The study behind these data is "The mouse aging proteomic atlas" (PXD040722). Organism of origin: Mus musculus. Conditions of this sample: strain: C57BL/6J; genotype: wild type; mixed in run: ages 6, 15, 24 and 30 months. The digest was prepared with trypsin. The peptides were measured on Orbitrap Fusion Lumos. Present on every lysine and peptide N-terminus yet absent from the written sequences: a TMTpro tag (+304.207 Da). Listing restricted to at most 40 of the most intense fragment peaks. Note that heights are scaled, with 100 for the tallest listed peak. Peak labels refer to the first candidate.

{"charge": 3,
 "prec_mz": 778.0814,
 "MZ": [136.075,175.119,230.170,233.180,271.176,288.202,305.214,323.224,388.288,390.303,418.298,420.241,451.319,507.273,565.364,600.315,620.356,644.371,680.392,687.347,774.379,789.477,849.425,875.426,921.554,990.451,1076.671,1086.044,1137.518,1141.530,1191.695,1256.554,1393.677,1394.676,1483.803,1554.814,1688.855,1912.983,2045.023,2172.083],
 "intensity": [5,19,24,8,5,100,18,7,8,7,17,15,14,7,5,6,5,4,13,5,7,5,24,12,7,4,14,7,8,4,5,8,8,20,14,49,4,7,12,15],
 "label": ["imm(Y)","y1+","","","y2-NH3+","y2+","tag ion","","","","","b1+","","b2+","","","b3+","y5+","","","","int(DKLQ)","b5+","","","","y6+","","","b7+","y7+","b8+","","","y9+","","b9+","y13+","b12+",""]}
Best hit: DSLNDYEDKLQDLR - 0.99
Monoisotopic mass: 2331.2203 Da
Explained intensity: 52%
Bond coverage: 9 of 13
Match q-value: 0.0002
Source protein: Laminin subunit alpha-3 (Lama3, Q61789)
Protein positions: 2023-2036